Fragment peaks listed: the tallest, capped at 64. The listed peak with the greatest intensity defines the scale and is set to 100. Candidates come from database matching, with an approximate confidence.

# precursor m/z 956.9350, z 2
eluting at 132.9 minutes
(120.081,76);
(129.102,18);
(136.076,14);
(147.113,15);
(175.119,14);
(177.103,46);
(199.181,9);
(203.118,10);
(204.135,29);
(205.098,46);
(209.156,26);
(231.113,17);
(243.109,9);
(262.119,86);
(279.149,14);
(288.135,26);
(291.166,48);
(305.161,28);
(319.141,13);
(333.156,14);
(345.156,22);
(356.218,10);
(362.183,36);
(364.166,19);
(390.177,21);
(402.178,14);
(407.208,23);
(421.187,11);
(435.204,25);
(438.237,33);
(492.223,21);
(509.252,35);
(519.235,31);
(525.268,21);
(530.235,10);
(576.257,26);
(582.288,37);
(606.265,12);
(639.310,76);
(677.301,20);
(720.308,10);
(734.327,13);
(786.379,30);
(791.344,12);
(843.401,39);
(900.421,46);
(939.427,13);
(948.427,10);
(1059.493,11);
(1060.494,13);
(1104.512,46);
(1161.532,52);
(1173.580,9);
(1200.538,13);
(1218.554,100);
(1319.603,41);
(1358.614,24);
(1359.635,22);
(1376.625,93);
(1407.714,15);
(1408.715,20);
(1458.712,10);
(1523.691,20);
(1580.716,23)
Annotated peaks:
147.113	y1
204.135	y2
291.166	y3
438.237	y4
525.268	y5
582.288	y6
639.310	y7
786.379	y8
843.401	y9
900.421	y10
1104.512	y12
1161.532	y13
1218.554	y14
1319.603	y15
1376.625	y16
1523.691	y17
1580.716	y18
205.098	b2
262.119	b3
333.156	b4
390.177	b5
129.102	y1-H2O
939.427	y11-H2O
1200.538	y14-H2O
1358.614	y16-H2O
519.235	b6-H2O
576.257	b7-H2O
677.301	b8-H2O
734.327	b9-H2O
791.344	b10-H2O
177.103	a2
305.161	a4
362.183	a5
948.427	prec-NH3++
319.141	int GGFG
120.081	immonium F
Interpretation: GFGAGFGTGGFGGGFGGSFSGK
Estimated confidence: 99%
PTMs: none
Chemical formula: C88H117N23O26
Error: +0.8 ppm
Matched intensity: 74%

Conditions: The sample derives from Homo sapiens. Sample conditions: material: stimulated saliva; extract: LysC and trypsin digest; method: nano-LC C18 reversed phase, Q Exactive HF, top12 DDA HCD. Ions fragmented via HCD.